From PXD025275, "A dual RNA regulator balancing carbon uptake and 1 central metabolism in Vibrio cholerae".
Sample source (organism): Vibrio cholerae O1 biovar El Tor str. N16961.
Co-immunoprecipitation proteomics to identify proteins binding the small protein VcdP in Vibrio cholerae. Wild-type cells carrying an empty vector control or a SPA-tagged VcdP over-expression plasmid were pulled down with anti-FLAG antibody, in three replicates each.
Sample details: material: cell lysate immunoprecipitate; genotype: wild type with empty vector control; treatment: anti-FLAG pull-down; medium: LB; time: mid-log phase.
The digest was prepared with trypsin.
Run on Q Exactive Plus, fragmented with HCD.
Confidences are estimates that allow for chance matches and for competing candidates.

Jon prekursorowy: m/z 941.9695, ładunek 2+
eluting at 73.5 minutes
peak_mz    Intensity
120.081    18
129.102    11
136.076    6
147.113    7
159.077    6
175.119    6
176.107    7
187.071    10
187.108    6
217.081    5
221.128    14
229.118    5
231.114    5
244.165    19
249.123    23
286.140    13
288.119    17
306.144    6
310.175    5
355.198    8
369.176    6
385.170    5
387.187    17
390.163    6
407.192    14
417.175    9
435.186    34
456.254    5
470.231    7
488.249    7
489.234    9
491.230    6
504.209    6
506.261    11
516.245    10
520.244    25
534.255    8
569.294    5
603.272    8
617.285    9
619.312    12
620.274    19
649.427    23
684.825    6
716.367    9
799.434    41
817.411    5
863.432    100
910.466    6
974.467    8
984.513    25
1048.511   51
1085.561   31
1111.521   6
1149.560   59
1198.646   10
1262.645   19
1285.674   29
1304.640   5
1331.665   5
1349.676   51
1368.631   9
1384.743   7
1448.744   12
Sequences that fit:
  FTGEVSLTGQPFVM(ox)EPK (confident, 99%)
Modified residues: oxidation on M14
Precursor mass error: +3.3 ppm
Cleavages seen: 12 of 16
Source protein: Elongation factor Ts (tsf, Q9KPV3)
Position in protein: 220-236
Assigned peaks:
- y1, 147.113
- y2, 244.165
- y4, 520.244
- y5, 619.312
- y7, 863.432
- y9, 1048.511
- y10, 1149.560
- y11, 1262.645
- y12, 1349.676
- y13, 1448.744
- b2, 249.123
- b3, 306.144
- b4, 435.186
- b5, 534.255
- y1-H2O, 129.102
- y3-H2O, 355.198
- y7-CH4SO, 799.434
- y8-NH3, 974.467
- y9-CH4SO, 984.513
- y10-CH4SO, 1085.561
- y11-CH4SO, 1198.646
- y12-CH4SO, 1285.674
- y12-H2O, 1331.665
- y13-CH4SO, 1384.743
- b2-H2O, 231.114
- b4-H2O, 417.175
- b5-H2O, 516.245
- b6-H2O, 603.272
- b7-H2O, 716.367
- b8-H2O, 817.411
- a2, 221.128
- a4, 407.192
- a5, 506.261
- int. TG, 159.077
- int. GE, 187.071
- int. VS, 187.108
- int. EV, 229.118
- int. GEV, 286.140
- int. TGE, 288.119
- int. TGEV, 387.187
- int. PFVM(ox), 491.230
- int. PFVM(ox)E, 620.274
- immonium F, 120.081